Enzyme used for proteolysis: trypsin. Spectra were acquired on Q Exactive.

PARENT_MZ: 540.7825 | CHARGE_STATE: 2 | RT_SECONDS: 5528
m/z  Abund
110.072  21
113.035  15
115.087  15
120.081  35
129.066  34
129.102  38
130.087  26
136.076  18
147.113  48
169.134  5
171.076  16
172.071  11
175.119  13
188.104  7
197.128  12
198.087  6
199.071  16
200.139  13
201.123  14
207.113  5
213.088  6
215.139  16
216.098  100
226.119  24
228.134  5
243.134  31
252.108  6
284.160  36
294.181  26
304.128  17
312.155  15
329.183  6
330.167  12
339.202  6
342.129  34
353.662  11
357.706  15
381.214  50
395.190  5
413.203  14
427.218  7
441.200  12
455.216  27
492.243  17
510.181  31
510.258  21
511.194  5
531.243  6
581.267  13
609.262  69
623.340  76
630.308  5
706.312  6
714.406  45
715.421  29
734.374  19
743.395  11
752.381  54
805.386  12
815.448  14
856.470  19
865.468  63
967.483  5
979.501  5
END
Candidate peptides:
#1 TNLELESFK [99%]
Backbone bonds with an ion: 8 of 8
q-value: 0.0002
Precursor neutral mass: 1079.550 Da
Fragment matches: y1 at 147.113, y2 at 294.181, y3 at 381.214, y4 at 510.258, y5 at 623.340, y6 at 752.381, y7 at 865.468, y8 at 979.501, b2 at 216.098, b3 at 329.183, y1-H2O at 129.102, y1-NH3 at 130.087, y4-H2O at 492.243, y6-H2O at 734.374, b2-H2O at 198.087, b2-NH3 at 199.071, b3-NH3 at 312.155, b4-NH3 at 441.200, a2 at 188.104, int NL-CO at 200.139, int LE-CO at 215.139, int NL at 228.134, int LE at 243.134, int LES at 330.167, F immonium at 120.081